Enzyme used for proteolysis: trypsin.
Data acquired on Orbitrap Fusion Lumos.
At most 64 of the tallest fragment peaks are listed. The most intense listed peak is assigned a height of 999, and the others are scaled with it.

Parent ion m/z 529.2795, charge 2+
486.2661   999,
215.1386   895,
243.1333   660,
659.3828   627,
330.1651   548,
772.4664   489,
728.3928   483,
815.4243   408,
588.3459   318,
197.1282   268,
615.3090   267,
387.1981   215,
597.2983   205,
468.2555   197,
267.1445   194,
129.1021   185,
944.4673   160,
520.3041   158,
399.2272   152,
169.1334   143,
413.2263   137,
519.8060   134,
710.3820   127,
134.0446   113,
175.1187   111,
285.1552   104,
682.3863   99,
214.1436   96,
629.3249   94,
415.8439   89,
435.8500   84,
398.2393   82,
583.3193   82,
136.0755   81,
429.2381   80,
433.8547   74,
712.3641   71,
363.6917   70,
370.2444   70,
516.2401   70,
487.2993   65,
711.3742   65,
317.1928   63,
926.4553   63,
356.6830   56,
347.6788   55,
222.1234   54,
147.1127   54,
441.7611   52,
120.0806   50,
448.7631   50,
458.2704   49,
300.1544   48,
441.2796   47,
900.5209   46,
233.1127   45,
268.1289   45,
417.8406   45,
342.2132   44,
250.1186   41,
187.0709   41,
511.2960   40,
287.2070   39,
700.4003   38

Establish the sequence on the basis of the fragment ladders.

The neutral mass is 1056.544 Da for the 2+ precursor at m/z 529.2795.

y series (read from the C-terminus; start 19.018, water plus a proton):
y1 134.0446: +115.0268 = D
y2 233.1127: +99.0681 = V
y3 330.1651: +97.0524 = P
y4 429.2381: +99.0730 = V
y? 815.4243: +386.1862 = a gap that this step does not resolve
y? 944.4673: +129.0430 = E
Step from the final y ion to the whole peptide (MH+): 113.08 = L/I

b series (read from the N-terminus; start 1.007, a proton):
b2 243.1333: +242.1260 = possibly E + L/I, or K + N
b3 300.1544: +57.0211 = G
b? 629.3249: +329.1705 = a gap that this step does not resolve
b? 728.3928: +99.0679 = V
Beyond the last b ion, up to the whole peptide (MH+, less water): 311.15 = a gap that this step does not resolve

Partial sequence: LEG[329.1705 Da]VPVD. L stands for leucine or isoleucine, which have the same mass.

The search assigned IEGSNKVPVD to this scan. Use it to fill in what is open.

Gap 329.1705 -> SNK (329.170)
Total: 1056.545 Da calculated, 1056.544 Da from the precursor.

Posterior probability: 0.99
Interpreted peaks: y1 = 134.0446, a2 = 215.1386, y2 = 233.1127, b2 = 243.1333, b3 = 300.1544, y3 = 330.1651, int NKV = 342.2132, int GSNK = 387.1981, b8 2+ = 413.2263, y4 = 429.2381, b6 = 629.3249, a7 = 700.4003, b7-H2O = 710.3820, b7 = 728.3928, y8 = 815.4243, y9-H2O = 926.4553, y9 = 944.4673